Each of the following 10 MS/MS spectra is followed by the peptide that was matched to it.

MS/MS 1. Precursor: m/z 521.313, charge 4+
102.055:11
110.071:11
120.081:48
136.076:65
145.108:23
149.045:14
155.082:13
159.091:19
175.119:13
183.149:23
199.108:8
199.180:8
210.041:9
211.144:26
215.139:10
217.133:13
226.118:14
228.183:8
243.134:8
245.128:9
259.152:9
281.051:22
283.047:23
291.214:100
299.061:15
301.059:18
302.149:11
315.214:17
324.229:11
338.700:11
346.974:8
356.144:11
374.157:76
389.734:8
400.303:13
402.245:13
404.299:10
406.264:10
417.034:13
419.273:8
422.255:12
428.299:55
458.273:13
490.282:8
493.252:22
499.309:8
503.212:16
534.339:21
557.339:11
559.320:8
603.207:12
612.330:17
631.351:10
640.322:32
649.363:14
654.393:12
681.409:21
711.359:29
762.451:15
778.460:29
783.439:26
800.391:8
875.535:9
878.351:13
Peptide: (itraq4)-GLLPEELTPLILETQK(itraq4)
Match confidence: high
Bond coverage: 9 of 15
Interpreted peaks:
y(1): 291.214
b(3): 428.299
b(6): 783.439
intact tag: 145.108
y(8)-H2O^2+: 534.339
b(2): 315.214
y(5): 762.451
y(4): 649.363
a(3): 400.303
y(2)-NH3: 402.245
b(5): 654.393
int(LLP): 324.229
imm E: 102.055
int(PEE): 356.144
y(4)-H2O: 631.351
y(6): 875.535
y(2): 419.273

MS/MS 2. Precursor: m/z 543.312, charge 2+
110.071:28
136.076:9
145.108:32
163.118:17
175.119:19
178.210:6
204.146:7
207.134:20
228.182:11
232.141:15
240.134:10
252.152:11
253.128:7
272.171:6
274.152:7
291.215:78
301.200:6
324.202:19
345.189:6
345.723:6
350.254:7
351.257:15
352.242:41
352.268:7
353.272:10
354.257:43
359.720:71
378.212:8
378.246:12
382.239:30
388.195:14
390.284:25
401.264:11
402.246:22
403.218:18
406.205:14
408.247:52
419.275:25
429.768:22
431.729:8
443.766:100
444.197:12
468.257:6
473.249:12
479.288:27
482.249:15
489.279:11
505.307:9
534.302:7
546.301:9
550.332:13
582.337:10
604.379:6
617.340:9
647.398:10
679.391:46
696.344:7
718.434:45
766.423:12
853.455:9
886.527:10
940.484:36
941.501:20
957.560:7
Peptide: (itraq4)-EAHVDVK(itraq4)
Match confidence: high
Bond coverage: 6 of 6
Interpreted peaks:
y(1): 291.215
intact tag: 145.108
imm H: 110.071
y(2): 390.284
b(3): 482.249
y(3): 505.307
b(1): 274.152
b(5): 696.344
y(4): 604.379
b(2): 345.189

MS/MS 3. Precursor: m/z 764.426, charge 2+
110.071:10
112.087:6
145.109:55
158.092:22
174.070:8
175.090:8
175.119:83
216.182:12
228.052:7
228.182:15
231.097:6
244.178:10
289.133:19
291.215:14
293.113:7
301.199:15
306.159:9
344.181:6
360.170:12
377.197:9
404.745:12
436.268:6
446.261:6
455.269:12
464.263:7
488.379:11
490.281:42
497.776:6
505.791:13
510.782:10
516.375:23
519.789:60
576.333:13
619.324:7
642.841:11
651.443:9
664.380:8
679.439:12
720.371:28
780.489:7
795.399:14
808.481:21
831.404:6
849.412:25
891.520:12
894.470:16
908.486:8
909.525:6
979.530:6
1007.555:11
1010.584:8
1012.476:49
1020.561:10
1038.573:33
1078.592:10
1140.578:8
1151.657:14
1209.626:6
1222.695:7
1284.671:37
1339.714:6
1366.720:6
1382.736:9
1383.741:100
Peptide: (itraq4)-VK(itraq4)YETELAMR
Match confidence: high
Bond coverage: 9 of 9
Interpreted peaks:
y(1): 175.119
b(6)^2+: 519.789
intact tag: 145.109
y(8): 1012.476
y(4): 490.281
y(9): 1284.671
b(6): 1038.573
y(6): 720.371
y(7): 849.412
b(2): 516.375
y(1)-NH3: 158.092
b(4): 808.481
y(2)-NH3: 289.133
b(7): 1151.657
b(7)^2+: 576.333
b(5)^2+: 455.269
b(3): 679.439
b(5)-H2O: 891.520
a(1): 216.182
y(3)-NH3: 360.170
y(9)^2+: 642.841
a(2): 488.379
b(1): 244.178
b(6)-H2O: 1020.561
b(6)-H2O^2+: 510.782
y(2): 306.159
a(3): 651.443
y(3): 377.197
int(YE): 293.113
y(5): 619.324
a(4): 780.489
b(8): 1222.695
int(ET): 231.097
b(5): 909.525
b(5)-H2O^2+: 446.261
y(7)-H2O: 831.404
int(K(itraq4)Y): 436.268
imm R-NH3: 112.087
int(TEL): 344.181

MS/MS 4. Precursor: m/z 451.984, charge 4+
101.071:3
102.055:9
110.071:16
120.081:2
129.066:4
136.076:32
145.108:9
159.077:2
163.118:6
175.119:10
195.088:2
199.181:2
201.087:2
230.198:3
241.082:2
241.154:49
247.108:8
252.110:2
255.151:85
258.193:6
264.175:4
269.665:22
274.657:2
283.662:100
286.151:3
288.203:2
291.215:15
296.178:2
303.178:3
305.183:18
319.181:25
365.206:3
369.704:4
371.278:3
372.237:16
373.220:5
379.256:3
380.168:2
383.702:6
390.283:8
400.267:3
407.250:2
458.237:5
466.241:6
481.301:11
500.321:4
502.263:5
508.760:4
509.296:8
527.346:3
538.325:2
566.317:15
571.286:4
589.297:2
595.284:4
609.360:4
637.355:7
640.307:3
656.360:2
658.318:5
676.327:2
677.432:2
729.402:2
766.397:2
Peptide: (itraq4)-IDESSLTGESDHVK(itraq4)
Match confidence: high
Bond coverage: 11 of 13
Interpreted peaks:
imm H: 110.071
y(1): 291.215
intact tag: 145.108
imm E: 102.055
y(2): 390.283
b(1): 258.193
b(3): 502.263
b(5)-H2O: 658.318
b(2): 373.220
y(7)^2+: 458.237
y(3)^2+: 264.175
y(8)^2+: 508.760
b(4)-H2O: 571.286
y(3): 527.346
a(1): 230.198
y(5)^2+: 365.206
b(4): 589.297
b(5): 676.327
y(5): 729.402

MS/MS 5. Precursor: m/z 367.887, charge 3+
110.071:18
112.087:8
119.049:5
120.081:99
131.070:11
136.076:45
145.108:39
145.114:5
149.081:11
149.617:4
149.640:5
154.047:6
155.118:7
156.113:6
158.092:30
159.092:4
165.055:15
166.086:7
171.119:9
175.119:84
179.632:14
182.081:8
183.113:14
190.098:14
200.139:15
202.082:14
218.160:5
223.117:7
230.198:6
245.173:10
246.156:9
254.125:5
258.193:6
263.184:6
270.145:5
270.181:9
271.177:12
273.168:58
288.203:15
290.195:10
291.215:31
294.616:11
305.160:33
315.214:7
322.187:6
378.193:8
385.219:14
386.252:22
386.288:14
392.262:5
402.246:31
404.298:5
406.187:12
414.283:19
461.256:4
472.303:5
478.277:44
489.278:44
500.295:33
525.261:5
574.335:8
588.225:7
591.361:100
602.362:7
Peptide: (itraq4)-QINLSNIR
Match confidence: high
Bond coverage: 7 of 7
Interpreted peaks:
y(1): 175.119
b(1): 273.168
y(4): 489.278
intact tag: 145.108
b(3): 500.295
y(3): 402.246
y(1)-NH3: 158.092
b(2): 386.252
y(2): 288.203
y(3)-NH3: 385.219
y(2)-NH3: 271.177
a(1): 245.173
imm R-NH3: 112.087
y(5): 602.362
a(3): 472.303

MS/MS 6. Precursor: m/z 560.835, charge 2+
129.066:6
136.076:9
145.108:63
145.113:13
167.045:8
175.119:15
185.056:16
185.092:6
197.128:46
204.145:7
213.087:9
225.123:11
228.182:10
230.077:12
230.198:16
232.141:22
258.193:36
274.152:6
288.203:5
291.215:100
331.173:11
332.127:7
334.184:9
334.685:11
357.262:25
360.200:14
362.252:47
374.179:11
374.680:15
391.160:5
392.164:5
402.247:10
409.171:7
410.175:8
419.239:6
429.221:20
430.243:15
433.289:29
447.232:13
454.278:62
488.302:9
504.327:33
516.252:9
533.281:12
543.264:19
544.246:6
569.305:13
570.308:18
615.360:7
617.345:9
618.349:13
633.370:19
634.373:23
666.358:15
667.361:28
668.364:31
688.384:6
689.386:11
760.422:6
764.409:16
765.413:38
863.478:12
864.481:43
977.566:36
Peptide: (itraq4)-IVMEAAAK(itraq4)
Match confidence: high
Bond coverage: 7 of 7
Interpreted peaks:
y(1): 291.215
intact tag: 145.108
y(2): 362.252
b(1): 258.193
y(4): 504.327
y(3): 433.289
b(2): 357.262
y(5): 633.370
y(6): 764.409
a(1): 230.198
y(7): 863.478
b(4): 617.345
b(3): 488.302
int(MEA): 332.127
y(5)-H2O: 615.360
b(5): 688.384

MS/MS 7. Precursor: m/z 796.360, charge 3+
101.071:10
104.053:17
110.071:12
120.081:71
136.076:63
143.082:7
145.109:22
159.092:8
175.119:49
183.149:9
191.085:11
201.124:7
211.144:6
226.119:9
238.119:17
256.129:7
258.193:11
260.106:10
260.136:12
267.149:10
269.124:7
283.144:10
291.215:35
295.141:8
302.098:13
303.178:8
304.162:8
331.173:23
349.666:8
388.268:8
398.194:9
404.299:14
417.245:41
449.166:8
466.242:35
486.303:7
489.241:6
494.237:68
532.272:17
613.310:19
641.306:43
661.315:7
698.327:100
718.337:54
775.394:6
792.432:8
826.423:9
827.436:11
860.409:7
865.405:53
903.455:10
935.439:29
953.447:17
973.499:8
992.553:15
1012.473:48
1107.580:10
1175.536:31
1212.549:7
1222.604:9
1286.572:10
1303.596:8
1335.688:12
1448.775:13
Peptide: (itraq4)-DAYFGPASMQYFFGEDLER
Match confidence: high
Bond coverage: 16 of 18
Interpreted peaks:
b(5): 698.327
imm F: 120.081
b(3): 494.237
imm Y: 136.076
y(6): 718.337
y(7): 865.405
y(1): 175.119
y(8): 1012.473
b(4): 641.306
y(3): 417.245
a(3): 466.242
y(9): 1175.536
b(8)-H2O: 935.439
b(2): 331.173
intact tag: 145.109
a(4): 613.310
y(4): 532.272
imm M: 104.053
int(PAS-H2O): 238.119
b(8): 953.447
int(GED): 302.098
b(1): 260.136
int(MQ): 260.106
imm Q: 101.071
y(10)-NH3: 1286.572
int(GPA): 226.119
y(10): 1303.596
int(FGED): 449.166
a(2): 303.178
y(2): 304.162
y(5): 661.315
int(PAS): 256.129
b(10): 1212.549

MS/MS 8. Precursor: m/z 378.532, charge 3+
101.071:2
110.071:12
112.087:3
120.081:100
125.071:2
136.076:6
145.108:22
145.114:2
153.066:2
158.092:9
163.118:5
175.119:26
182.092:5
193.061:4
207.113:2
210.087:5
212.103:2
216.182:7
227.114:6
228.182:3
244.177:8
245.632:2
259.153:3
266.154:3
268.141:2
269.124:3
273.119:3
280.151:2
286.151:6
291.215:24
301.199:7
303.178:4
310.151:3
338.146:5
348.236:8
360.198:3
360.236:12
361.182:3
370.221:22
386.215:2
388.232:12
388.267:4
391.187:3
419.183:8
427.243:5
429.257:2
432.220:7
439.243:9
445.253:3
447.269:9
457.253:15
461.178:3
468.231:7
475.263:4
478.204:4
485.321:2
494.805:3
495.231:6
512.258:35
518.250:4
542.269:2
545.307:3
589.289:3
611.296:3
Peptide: (itraq4)-NC(cam)VAIAADR
Match confidence: fairly high
Bond coverage: 7 of 8
Interpreted peaks:
y(1): 175.119
intact tag: 145.108
y(1)-NH3: 158.092
b(2): 419.183
y(4): 432.220
b(3): 518.250
imm R-NH3: 112.087
y(5): 545.307
b(1): 259.153
a(2): 391.187
y(3): 361.182
b(4): 589.289
y(2)-NH3: 273.119

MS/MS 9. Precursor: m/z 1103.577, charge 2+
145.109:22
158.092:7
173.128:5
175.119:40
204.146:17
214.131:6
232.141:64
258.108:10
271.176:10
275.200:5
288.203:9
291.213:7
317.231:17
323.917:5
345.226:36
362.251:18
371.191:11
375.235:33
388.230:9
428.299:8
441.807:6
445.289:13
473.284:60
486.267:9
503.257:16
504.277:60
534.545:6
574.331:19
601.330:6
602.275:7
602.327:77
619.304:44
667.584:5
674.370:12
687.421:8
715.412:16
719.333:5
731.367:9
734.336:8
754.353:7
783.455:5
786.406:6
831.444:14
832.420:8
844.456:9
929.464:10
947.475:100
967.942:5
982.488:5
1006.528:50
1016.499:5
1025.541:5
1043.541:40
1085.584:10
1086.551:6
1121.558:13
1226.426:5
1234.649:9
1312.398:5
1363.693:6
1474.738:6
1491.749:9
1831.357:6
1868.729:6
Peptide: (itraq4)-SIQEIQELDK(itraq4)DDESLR
Match confidence: high
Bond coverage: 15 of 15
Interpreted peaks:
b(4): 602.327
b(1): 232.141
b(3): 473.284
y(4): 504.277
y(7): 1006.528
y(5): 619.304
y(1): 175.119
b(2): 345.226
y(3): 375.235
intact tag: 145.109
a(4): 574.331
a(2): 317.231
a(1): 204.146
int(DK(itraq4)D): 503.257
b(5): 715.412
y(8): 1121.558
a(3): 445.289
int(IQE): 371.191
int(QE): 258.108
y(2)-NH3: 271.176
int(DK(itraq4)): 388.230
y(4)-H2O: 486.267
y(11): 1491.749
y(2): 288.203
y(9): 1234.649
y(6): 734.336
a(5): 687.421
y(5)-NH3: 602.275
y(1)-NH3: 158.092
y(10): 1363.693

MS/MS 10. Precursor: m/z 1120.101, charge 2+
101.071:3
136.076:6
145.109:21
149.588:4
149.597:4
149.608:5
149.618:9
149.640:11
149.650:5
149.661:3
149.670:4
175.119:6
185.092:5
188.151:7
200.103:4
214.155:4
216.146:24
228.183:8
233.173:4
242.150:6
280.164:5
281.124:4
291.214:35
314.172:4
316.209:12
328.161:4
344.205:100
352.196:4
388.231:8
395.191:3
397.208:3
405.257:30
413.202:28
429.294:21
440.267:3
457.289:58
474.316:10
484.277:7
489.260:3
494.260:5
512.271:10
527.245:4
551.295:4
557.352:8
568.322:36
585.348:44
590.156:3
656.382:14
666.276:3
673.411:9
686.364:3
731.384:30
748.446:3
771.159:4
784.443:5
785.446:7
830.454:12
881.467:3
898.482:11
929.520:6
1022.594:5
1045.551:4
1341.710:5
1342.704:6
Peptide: (itraq4)-AQIQAQNPSIDVVYYNK(itraq4)
Match confidence: high
Bond coverage: 13 of 16
Interpreted peaks:
b(2): 344.205
b(3): 457.289
b(4): 585.348
y(3): 568.322
y(1): 291.214
y(4): 731.384
y(2): 405.257
int(PSID): 413.202
b(1): 216.146
intact tag: 145.109
a(3): 429.294
b(5): 656.382
a(2): 316.209
y(5): 830.454
b(7): 898.482
int(PSIDV): 512.271
a(4): 557.352
y(2)-NH3: 388.231
a(1): 188.151
imm Y: 136.076
int(QI): 242.150
y(6): 929.520
y(10) isotope: 1342.704
int(PS): 185.092
y(10): 1341.710
b(6): 784.443
int(DVV): 314.172
int(QA): 200.103
int(QI-CO): 214.155
int(QAQ): 328.161
y(3)-NH3: 551.295
b(7)-NH3: 881.467
b(3)-NH3: 440.267
imm Q: 101.071

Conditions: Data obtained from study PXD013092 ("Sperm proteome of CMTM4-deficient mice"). Organism(s): Mus musculus. The sample: material: sperm; itraq mix: Cmtm4 knockout and wild type. Peptides were produced with trypsin as the protease. MS/MS acquired on Q Exactive.